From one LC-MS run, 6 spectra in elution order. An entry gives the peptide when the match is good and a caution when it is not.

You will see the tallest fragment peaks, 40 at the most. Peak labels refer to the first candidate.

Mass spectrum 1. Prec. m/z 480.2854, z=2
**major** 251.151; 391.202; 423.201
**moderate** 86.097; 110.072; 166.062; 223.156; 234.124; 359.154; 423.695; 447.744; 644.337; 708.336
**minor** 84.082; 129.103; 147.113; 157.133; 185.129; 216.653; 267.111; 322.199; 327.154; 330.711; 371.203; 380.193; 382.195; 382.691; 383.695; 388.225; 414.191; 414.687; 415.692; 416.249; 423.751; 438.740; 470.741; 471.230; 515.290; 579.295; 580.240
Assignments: 84.082 (Imm-K-NH3) | 86.097 (Imm-L/I) | 129.103 (y1-H2O) | 147.113 (y1) | 157.133 (a2) | 185.129 (b2) | 322.199 (y5-NH3++) | 330.711 (y5++) | 388.225 (y6++)
Best match: LADQKTRK
Conf.: 90%
PTMs: none; Calculated mass: 958.5560 Da; Protein: Unconventional myosin-Ic (Myo1c, Q9WTI7); Residues the ladder does not order: L1-A2, Q4-R7

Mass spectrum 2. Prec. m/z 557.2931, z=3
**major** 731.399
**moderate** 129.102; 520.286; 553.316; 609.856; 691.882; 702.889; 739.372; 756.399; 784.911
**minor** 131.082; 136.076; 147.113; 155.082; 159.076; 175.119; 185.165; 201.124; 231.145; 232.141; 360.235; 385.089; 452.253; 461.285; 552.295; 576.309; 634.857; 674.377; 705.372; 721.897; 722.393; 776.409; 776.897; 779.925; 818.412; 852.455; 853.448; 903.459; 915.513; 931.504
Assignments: 131.082 (a2) | 136.076 (Imm-Y) | 159.076 (b2) | 175.119 (y1) | 231.145 (y4++) | 232.141 (y2) | 360.235 (y3) | 461.285 (y4) | 576.309 (y5) | 634.857 (y10++) | 691.882 (y11++) | 739.372 (y6) | 756.399 (y12++) | 784.911 (y13++) | 818.412 (b7) | 852.455 (y7) | 931.504 (b8)
Best match: TGENFRLIYDTKGR
Conf.: 99%
PTMs: none; Calculated mass: 1668.8584 Da; Protein: Small ribosomal subunit protein eS4 (Rps4x, P62702); Residues the ladder does not order: F5-L7

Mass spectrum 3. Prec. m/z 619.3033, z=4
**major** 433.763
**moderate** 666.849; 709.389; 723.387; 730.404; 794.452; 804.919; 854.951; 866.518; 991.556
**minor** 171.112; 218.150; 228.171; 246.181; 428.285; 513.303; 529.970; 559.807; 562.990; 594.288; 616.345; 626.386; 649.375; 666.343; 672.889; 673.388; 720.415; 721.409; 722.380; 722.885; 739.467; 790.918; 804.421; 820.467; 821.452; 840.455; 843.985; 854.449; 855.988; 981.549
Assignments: no assignments
Best match: TQDPQTAGRITDSGQDTAFLHSK
Conf.: 60%
Further peaks fit a co-eluting peptide: GIVKDIIHDPGRGAPLAK, 3+, precursor 619.69. Ions: 171.112 (b2) | 218.150 (y2) | 428.285 (y4) | 513.303 (b5) | 626.386 (b6) | 739.467 (b7) | 866.518 (y9) | 981.549 (y10) | 991.556 (b9)

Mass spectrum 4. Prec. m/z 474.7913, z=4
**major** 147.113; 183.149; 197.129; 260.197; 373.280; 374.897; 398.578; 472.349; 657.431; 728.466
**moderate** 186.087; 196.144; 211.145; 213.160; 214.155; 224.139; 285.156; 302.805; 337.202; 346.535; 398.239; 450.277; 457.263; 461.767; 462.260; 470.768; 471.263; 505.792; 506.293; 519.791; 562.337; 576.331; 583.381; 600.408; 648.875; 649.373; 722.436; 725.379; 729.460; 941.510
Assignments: 147.113 (y1) | 183.149 (internal-LP-CO) | 186.087 (internal-GQ) | 211.145 (internal-LP) | 213.160 (internal-VL) | 214.155 (a2) | 224.139 (b2-H2O) | 260.197 (y2) | 285.156 (internal-GQV) | 373.280 (y3) | 398.239 (internal-GQVL) | 470.768 (b8-H2O++) | 471.263 (b8-NH3++) | 472.349 (y4) | 519.791 (b9-NH3++) | 576.331 (b10-NH3++) | 583.381 (y5-NH3) | 600.408 (y5) | 648.875 (b12++) | 649.373 (b12++ isotope) | 657.431 (y6) | 728.466 (y7)
Best match: QLFGDRKLPLAGQVLLK
Conf.: 90%
PTMs: none; Calculated mass: 1895.1357 Da; Protein: Insulin-like growth factor 2 mRNA-binding protein 2 (Igf2bp2, Q5SF07); Residues the ladder does not order: Q1-L10

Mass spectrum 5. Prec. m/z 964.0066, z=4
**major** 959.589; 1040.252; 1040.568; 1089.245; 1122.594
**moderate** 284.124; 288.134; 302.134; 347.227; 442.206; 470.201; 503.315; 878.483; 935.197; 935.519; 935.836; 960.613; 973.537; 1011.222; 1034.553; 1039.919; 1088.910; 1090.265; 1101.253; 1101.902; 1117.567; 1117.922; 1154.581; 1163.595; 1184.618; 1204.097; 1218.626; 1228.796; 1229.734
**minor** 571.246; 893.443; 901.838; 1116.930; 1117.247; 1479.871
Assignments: 284.124 (b3-H2O) | 302.134 (b3) | 347.227 (y3) | 470.201 (b4-H2O) | 503.315 (y5) | 571.246 (b5-H2O) | 935.197 (y26+++) | 959.589 (y9) | 1039.919 (y29+++) | 1040.252 (y29+++ isotope) | 1088.910 (y30+++) | 1089.245 (y30+++ isotope) | 1117.567 (b30+++) | 1122.594 (y31+++) | 1184.618 (y32+++) | 1479.871 (y14)
Best match: EATWTM[Oxidation]SNITAGRQDQIQQVVNHGLVPFLVGVLSK
Conf.: 90%
PTMs: oxidation on M6; Calculated mass: 3851.9992 Da; Protein: Importin subunit alpha-1 (Kpna2, P52293); Residues the ladder does not order: E1-T3, S7-I9, T10-V21, N22-V26, P27-V30, G31-V32, L33-K35

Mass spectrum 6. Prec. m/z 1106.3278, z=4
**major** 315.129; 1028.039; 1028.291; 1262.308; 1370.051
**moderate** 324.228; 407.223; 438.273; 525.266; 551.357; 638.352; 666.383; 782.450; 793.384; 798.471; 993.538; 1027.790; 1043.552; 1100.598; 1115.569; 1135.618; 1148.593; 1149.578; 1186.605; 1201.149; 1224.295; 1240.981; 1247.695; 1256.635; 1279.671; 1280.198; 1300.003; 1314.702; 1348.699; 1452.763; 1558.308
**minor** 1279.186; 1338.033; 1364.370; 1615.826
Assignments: 315.129 (b3) | 324.228 (internal-PLI) | 438.273 (internal-PLIN) | 525.266 (b5) | 551.357 (internal-PLINL) | 638.352 (b6) | 666.383 (internal-PLINLD) | 782.450 (y6) | 1027.790 (y36++++) | 1028.039 (y36++++ isotope) | 1028.291 (y36++++ 2nd isotope) | 1043.552 (y17++) | 1135.618 (y19++) | 1149.578 (y9) | 1186.605 (y31+++) | 1201.149 (y20++) | 1224.295 (y32+++) | 1262.308 (y33+++) | 1279.186 (y22++) | 1300.003 (y34+++) | 1314.702 (y23++) | 1370.051 (y36+++) | 1558.308 (y27++)
Best match: NAEPLINLDVNNPDFKAGVMALANLLQIQRHDDYLVM[Oxidation]LK
Conf.: 90%
PTMs: oxidation on M37; Calculated mass: 4421.2876 Da; Protein: RNA transcription, translation and transport factor protein (RTRAF, Q9CQE8); Residues the ladder does not order: N1-E3, P4-L5, D9-N12, P13-K16, G18-V19, A21-L22, A23-R30, H31-D33, Y34-K39

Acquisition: Material from Mus musculus was analysed. The study asks which proteins bind ARAF in NRAS-mutated mouse melanoma cells. Endogenous ARAF was immunoprecipitated from ARAF-only cells (BRAF and CRAF double knockout, 5 replicates) and from control cells with shRNA knockdown of ARAF (4 replicates). The immune complexes were compared by label-free quantitative LC-MS/MS. Sample conditions: strain: NRAS-mutated mouse melanoma cells; material: cultured melanoma cells; medium: HAM F-12 with 10% fetal bovine serum; extract: anti-ARAF immunoprecipitation, on-bead tryptic digest. The peptides result from digestion with trypsin. Measured on Q Exactive HF-X (HCD).